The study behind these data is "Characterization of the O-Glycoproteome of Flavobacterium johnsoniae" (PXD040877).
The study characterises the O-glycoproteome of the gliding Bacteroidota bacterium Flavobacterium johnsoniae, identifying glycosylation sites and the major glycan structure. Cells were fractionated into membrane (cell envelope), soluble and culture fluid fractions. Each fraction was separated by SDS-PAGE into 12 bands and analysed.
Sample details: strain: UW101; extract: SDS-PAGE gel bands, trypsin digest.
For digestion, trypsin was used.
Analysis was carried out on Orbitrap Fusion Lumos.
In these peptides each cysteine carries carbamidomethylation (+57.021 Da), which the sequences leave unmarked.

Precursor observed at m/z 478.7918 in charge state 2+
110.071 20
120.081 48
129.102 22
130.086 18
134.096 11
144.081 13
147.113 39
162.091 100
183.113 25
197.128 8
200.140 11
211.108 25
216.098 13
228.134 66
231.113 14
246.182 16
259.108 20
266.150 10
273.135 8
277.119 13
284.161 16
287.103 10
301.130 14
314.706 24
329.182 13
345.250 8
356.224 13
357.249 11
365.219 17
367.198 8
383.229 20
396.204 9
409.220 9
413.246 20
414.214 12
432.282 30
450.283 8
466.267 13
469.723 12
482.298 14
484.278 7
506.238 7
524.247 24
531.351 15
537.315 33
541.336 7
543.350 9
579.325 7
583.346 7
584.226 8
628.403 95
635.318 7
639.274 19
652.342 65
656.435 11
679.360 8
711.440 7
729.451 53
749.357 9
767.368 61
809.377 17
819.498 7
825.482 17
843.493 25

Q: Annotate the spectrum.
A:
  147.113 y(1)
  246.182 y(2)
  345.250 y(3)
  432.282 y(4)
  531.351 y(5)
  628.403 y(6)
  314.706 y(6) 2+
  729.451 y(7)
  843.493 y(8)
  228.134 b(2)
  329.182 b(3)
  129.102 y(1)-H2O
  130.086 y(1)-NH3
  711.440 y(7)-H2O
  356.224 y(7)-H2O 2+
  825.482 y(8)-H2O
  413.246 y(8)-H2O 2+
  211.108 b(2)-NH3
  200.140 a(2)
  266.150 internal PVS-H2O
  284.161 internal PVS
  383.229 internal PVSV
  482.298 internal PVSVV

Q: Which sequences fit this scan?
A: LNTPVSVVK
Estimated probability: 99%
Probable co-eluting peptide: HYLPVSIK, 2+, precursor 478.78. Ions: b(2) 301.130, b(3) 414.214, y(5) 543.350, y(6) 656.435, y(7) 819.498